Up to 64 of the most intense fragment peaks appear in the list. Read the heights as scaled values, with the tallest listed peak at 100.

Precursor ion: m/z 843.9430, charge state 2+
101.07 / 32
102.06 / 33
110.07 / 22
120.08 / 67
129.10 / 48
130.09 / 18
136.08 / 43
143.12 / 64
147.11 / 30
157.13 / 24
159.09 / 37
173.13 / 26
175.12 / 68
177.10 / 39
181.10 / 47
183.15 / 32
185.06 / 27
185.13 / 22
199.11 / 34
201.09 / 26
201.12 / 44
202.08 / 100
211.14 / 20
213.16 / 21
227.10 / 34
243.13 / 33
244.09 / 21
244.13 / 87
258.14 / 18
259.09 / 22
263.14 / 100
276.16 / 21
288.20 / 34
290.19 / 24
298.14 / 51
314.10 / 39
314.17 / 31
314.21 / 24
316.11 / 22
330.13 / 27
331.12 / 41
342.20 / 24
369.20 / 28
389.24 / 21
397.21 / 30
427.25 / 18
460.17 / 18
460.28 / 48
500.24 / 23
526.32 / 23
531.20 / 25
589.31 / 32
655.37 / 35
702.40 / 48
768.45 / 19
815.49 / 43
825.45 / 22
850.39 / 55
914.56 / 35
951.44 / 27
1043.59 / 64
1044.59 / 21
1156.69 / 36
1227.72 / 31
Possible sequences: {"SNEEAIEVILEAIEK": 0.99}
Modified residues: none
Monoisotopic mass: 1685.8723 Da
Precursor mass error: -0.5 ppm
Fragment ions: {"147.11": "y_1", "276.16": "y_2", "389.24": "y_3", "460.28": "y_4", "589.31": "y_5", "702.40": "y_6", "815.49": "y_7", "914.56": "y_8", "1043.59": "y_9", "1156.69": "y_10", "1227.72": "y_11", "202.08": "b_2", "331.12": "b_3", "460.17": "b_4", "531.20": "b_5", "129.10": "y_1-H2O", "130.09": "y_1-NH3", "258.14": "y_2-H2O", "185.06": "b_2-NH3", "314.10": "b_3-NH3", "314.17": "int(EAI)", "330.13": "int(EEA)", "342.20": "int(IEV)", "427.25": "int(ILEA)", "102.06": "Imm-E"}

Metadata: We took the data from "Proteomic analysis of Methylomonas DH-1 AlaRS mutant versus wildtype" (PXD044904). The biological source of the sample is Methylomonas sp. Experimental condition: strain: DH-1; material: cells; medium: nitrate mineral salts medium with 20% methane. Proteins were subjected to digestion with trypsin. MS instrument: Q Exactive Plus | fragmentation: HCD.